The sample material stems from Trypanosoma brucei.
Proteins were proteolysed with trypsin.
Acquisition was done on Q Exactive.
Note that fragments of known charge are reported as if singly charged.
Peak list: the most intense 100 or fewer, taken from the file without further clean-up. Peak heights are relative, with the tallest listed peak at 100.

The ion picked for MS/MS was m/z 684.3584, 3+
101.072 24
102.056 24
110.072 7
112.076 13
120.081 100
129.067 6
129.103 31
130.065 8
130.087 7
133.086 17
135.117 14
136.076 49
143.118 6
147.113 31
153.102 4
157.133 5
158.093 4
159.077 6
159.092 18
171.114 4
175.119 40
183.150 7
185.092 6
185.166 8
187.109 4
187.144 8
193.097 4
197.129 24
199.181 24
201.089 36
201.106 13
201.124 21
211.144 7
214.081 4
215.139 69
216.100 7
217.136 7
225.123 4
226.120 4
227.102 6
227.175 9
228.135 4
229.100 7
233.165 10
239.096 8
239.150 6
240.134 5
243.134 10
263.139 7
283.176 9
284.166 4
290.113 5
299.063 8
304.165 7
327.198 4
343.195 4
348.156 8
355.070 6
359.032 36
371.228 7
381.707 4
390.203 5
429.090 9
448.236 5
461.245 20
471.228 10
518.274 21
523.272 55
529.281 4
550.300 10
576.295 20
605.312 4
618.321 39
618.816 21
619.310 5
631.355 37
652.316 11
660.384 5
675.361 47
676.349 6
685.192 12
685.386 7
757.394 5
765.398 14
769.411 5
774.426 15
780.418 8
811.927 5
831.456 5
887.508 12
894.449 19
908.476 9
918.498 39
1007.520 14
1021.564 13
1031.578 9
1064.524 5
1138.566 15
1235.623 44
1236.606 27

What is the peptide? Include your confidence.
EIAEFLLPMLELEPHNR
Chance of being right: 0.99

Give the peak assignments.
120.081 → F immonium
215.139 → a2
523.272 → y4
1235.623 → y10
175.119 → y1
618.321 → y10++
102.056 → a1
894.449 → y7
1138.566 → y9
765.398 → y6
1007.520 → y8
652.316 → y5
471.228 → int(PMLE)
243.134 → b2
348.156 → int(AEF)
110.072 → H immonium
390.203 → int(EFL)
225.123 → b2-H2O
158.093 → y1-NH3

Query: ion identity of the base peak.
m/z 120.081 represents F immonium, namely the immonium ion of phenylalanine.

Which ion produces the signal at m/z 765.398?
The peak at m/z 765.398 is the ion y6, which here means the last 6 residues (LEPHNR), charge 1+.

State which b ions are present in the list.
b2.